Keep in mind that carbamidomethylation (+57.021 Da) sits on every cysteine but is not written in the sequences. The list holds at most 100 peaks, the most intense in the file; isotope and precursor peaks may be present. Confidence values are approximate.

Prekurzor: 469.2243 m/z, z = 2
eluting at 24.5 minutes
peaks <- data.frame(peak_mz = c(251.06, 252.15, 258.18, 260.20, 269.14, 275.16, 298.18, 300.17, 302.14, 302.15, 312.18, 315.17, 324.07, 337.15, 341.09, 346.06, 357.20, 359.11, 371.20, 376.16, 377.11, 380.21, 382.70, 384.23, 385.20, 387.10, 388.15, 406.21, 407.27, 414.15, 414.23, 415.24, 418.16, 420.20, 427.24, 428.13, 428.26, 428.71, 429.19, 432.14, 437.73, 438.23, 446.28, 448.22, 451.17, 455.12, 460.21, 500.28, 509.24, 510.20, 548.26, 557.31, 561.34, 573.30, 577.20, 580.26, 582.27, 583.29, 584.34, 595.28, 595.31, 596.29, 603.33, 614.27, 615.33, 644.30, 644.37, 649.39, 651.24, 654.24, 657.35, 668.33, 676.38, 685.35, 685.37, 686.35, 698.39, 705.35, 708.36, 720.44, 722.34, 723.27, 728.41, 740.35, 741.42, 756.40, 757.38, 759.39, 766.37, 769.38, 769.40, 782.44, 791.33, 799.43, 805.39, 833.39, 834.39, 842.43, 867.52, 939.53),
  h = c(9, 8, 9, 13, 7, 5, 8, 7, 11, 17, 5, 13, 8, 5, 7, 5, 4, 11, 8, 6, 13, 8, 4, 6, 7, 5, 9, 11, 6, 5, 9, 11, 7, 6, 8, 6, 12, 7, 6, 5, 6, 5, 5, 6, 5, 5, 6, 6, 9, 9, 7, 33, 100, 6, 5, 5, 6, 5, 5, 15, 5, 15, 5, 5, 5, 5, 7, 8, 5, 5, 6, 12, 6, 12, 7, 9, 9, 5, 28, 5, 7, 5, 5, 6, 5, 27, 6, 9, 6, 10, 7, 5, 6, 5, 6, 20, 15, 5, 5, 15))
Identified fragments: 561.34 is y5; 708.36 is y6; 302.15 is int(PGF); 260.20 is y2; 377.11 is b3; 359.11 is b3-H2O; 415.24 is int(PGFI); 644.37 is y6-CH4SO; 805.39 is y7-H2O; 407.27 is y3; 791.33 is b7; 446.28 is y4-H2O
Hits:
1. NDM[Oxidation]PGFIK (prob. 98%)
Modifications: oxidation on M3 | Calculated mass: 936.4375 Da | Precursor error: -3.7 ppm | Intensity explained: 25% | Bond coverage: 5 of 7 | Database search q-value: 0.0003 | Protein match: Bifunctional protein PutA (putA, A0A0H3C5Q1) | Residues whose order the peaks leave open: N1-D2, P4-G5

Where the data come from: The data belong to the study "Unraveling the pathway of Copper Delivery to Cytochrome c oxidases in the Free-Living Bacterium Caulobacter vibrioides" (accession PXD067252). The analysed material came from Caulobacter vibrioides NA1000. Sample details: strain: NA1000; material: whole cells. Digestion: trypsin. Instrument used: timsTOF Pro.